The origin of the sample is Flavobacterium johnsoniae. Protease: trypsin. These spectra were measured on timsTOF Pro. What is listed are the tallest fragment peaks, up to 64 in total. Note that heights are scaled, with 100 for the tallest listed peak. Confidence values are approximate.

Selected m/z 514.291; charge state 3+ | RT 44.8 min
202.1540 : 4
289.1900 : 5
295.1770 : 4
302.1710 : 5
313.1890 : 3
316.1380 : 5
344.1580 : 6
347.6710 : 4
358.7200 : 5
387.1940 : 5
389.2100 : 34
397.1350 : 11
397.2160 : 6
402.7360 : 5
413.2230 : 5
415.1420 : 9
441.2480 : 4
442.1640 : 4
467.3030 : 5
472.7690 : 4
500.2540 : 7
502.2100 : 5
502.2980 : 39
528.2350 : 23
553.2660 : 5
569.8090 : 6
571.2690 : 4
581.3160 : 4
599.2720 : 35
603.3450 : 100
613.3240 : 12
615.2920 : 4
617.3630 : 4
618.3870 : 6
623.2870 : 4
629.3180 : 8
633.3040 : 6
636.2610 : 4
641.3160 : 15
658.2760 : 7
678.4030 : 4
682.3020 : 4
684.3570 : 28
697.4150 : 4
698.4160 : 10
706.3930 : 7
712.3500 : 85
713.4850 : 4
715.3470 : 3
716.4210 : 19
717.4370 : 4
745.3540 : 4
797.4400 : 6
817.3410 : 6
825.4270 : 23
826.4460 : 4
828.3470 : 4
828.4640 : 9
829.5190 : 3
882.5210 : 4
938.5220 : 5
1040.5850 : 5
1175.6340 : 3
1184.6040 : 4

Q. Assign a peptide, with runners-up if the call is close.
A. LPDSDLAIITIGQGK [99%]

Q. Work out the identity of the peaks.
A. 389.21 = y4, 502.30 = y5 +I, 603.35 = y6 +T, 302.17 = y6²⁺, 716.42 = y7 +I, 358.72 = y7²⁺, 829.52 = y8 +I, 528.24 = b5, 641.32 = b6 +L, 712.35 = b7 +A, 825.43 = b8 +I, 938.52 = b9 +I, 698.42 = y7-H2O, 684.36 = a7, 797.44 = a8, 415.14 = internal PDSD